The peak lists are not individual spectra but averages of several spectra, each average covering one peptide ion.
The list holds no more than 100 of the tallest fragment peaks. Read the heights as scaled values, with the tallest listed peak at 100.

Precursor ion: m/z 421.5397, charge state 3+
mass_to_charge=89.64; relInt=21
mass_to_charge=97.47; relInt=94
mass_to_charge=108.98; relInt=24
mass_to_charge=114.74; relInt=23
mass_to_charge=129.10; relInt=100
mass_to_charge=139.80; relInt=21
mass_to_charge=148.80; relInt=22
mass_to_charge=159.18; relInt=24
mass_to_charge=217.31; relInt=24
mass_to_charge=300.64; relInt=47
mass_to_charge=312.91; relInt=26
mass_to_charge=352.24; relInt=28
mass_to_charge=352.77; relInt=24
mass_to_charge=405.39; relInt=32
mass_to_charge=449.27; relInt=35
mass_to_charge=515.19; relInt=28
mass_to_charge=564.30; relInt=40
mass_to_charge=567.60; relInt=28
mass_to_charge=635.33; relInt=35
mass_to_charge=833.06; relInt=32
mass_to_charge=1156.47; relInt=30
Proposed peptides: {"TM(ox)HEIADSSKK": "90%"}
Mods: oxidation on M2; Chemical formula: C51H87N15O20S; Monoisotopic mass: 1261.5973 Da; Bonds covered: 4 of 10; Organism: Escherichia coli
Fragment matches:
449.27	y4
564.30	y5
635.33	y6
515.19	b4
129.10	y1-18

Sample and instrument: The sample originates from Escherichia coli. Peptides were fragmented with HCD.